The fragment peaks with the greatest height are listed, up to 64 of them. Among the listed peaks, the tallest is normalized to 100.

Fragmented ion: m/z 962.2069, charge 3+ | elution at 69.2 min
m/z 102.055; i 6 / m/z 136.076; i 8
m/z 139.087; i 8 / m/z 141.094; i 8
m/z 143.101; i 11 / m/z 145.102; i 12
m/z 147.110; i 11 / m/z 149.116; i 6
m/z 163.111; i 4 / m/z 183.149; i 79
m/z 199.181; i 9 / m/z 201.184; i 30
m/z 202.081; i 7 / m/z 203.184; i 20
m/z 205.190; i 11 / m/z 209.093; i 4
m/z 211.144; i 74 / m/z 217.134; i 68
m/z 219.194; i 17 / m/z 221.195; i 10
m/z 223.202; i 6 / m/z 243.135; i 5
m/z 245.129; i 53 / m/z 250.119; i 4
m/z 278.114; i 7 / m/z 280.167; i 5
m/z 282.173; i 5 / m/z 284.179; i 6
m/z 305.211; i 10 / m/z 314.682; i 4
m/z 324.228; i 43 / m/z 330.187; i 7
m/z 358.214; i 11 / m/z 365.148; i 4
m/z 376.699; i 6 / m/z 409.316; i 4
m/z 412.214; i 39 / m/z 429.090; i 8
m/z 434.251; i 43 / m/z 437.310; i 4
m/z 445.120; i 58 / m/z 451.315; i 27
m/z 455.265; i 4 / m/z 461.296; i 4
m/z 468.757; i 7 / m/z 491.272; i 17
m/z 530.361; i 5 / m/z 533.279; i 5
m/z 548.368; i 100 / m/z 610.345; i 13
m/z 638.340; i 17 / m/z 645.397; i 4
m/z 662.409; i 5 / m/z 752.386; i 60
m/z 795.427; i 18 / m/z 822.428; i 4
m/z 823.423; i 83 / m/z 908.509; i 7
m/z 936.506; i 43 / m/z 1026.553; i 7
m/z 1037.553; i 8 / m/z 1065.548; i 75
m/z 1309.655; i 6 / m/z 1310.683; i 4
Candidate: (+304.21)-EGFNALEPFLPILISNYNPK(+304.21)
Certainty: very high
Runners-up: none
Molecular formula: C122[13C]14H210N30[15N]2O36
Monoisotopic mass: 2883.5996 Da
Error: -0.2 ppm
Cleavages seen: 12 of 19
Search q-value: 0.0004
Neutral mass: 2883.599 Da
Fragment annotation: y1 +K(+304.21) = 451.315, y2 +P = 548.368, y3 +N = 662.409, y6 +SNY = 1026.553, b1 +(+304.21)-E = 434.251, b2 +G = 491.272, b3 +F = 638.340, b4 +N = 752.386, b5 +A = 823.423, b6 +L = 936.506, b7 +E = 1065.548, b9 +PF = 1309.655, y2-H2O = 530.361, a3 = 610.345, a5 = 795.427, a6 = 908.509, a7 = 1037.553, int LP-CO = 183.149, int SN = 202.081, int LP = 211.144, int PF-CO = 217.134, int LE = 243.135, int PF = 245.129, int NY-CO = 250.119, int NY = 278.114, int LPI = 324.228, int PFL = 358.214, int SNY = 365.148, int LPIL = 437.310, int PFLP = 455.265, imm E = 102.055, imm Y = 136.076, cleaved tag = 305.211

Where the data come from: The specimen is from Rattus rattus. Sample conditions: material: INS-1E insulinoma cells; strain: INS-1E. Protease used: trypsin. MS2 spectra: HCD, acquired on LTQ Orbitrap Velos.